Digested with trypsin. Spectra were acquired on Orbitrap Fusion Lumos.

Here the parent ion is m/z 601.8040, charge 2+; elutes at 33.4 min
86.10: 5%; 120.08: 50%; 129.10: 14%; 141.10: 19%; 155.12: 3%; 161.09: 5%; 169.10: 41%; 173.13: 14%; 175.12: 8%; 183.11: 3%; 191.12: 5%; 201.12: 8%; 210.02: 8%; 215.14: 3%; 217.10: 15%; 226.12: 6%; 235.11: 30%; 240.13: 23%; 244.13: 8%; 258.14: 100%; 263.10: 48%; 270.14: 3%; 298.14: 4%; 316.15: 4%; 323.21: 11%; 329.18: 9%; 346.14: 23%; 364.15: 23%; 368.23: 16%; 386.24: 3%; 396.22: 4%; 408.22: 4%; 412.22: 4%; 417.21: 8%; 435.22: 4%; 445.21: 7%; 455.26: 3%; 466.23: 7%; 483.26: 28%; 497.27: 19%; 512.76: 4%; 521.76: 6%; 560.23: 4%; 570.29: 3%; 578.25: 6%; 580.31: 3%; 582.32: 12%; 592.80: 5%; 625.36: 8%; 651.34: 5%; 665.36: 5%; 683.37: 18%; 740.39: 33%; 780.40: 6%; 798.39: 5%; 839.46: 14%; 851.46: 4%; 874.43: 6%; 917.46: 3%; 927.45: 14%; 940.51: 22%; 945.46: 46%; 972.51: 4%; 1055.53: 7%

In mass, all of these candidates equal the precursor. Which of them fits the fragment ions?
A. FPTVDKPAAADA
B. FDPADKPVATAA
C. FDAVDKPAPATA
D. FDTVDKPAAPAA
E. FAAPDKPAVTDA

Candidate D, FDTVDKPAAPAA.

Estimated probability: 99%
Fragment annotation:
  258.14 y3
  120.08 Imm-F
  263.10 b2
  945.46 b9
  169.10 PA internal
  740.39 y8
  235.11 a2
  240.13 y3-H2O
  364.15 b3
  346.14 b3-H2O
  940.51 y10
  141.10 PA-CO internal
  497.27 y6
  368.23 KPAA internal
  839.46 y9
  927.45 b9-H2O
  173.13 TV-CO internal
  329.18 y4
  625.36 y7
  201.12 TV internal
  244.13 DK internal
  445.21 b4-H2O
  1055.53 y11
  578.25 b5
  874.43 b8
  521.76 b10 2+
  161.09 y2
  592.80 precursor-H2O 2+
  560.23 b5-H2O
  316.15 DTV internal
  298.14 DTV-H2O internal
  412.22 DKPA internal
  512.76 b10-H2O 2+
  408.22 PAAPA internal
  183.11 TV-H2O internal
  917.46 a9